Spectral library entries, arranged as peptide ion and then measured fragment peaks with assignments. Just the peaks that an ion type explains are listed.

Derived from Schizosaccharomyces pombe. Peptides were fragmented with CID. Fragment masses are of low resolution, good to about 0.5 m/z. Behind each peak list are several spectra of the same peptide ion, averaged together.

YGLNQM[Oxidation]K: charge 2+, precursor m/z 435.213
129.10 43 y1-H2O
147.20 63 y1
193.10 84 a2
221.10 431 b2
276.20 35 y2-H2O
294.20 145 y2
325.20 222 y5++
334.10 117 b3
422.20 136 y3
426.50 841 prec-H2O++
448.20 69 b4
536.20 999 y4
537.30 169 y4 iso1
559.30 63 b5-NH3
576.20 53 b5
632.30 58 y5-NH3
649.30 792 y5
650.40 178 y5 iso1
689.30 80 y6-NH3
706.30 933 y6
707.40 214 y6 iso1
723.40 75 b6
724.40 34 b6 iso1
P(correct): 0.99

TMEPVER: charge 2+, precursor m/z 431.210
157.10 152 y1-H2O
175.20 27 y1
205.00 224 a2
232.90 311 b2
304.20 25 y2
315.20 29 y5++
362.10 216 b3
380.70 29 y6++
385.30 22 y3-H2O
422.30 152 prec-H2O++
500.30 555 y4
501.40 30 y4 iso1
611.30 23 y5-H2O
629.40 999 y5
630.30 66 y5 iso1
P(correct): 0.99

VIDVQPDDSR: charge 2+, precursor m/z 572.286
185.20 54 a2
213.10 59 b2
262.10 134 y2
328.20 170 b3
399.20 120 a4
427.20 196 b4
522.90 140 y9++
527.30 53 a5
555.30 761 b5
556.40 76 b5 iso1
563.40 543 prec-H2O++
589.20 999 y5
590.30 114 y5 iso1
699.30 71 y6-H2O
700.30 126 y6-NH3
717.30 453 y6
816.40 157 y7
882.40 98 b8
931.30 596 y8
932.40 145 y8 iso1
P(correct): 0.99

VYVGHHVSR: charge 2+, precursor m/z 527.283
175.00 52 y1
235.10 121 a2
262.10 88 y2
263.00 262 b2
318.30 194 y5++
361.30 154 y3
396.60 999 y7++ or b7++
477.70 397 y8++
498.20 492 y4
499.40 70 y4 iso1
518.70 907 prec-H2O++
556.20 96 b5
557.10 45 b5 iso1
635.30 125 y5
692.40 659 y6
791.50 427 y7
P(correct): 0.99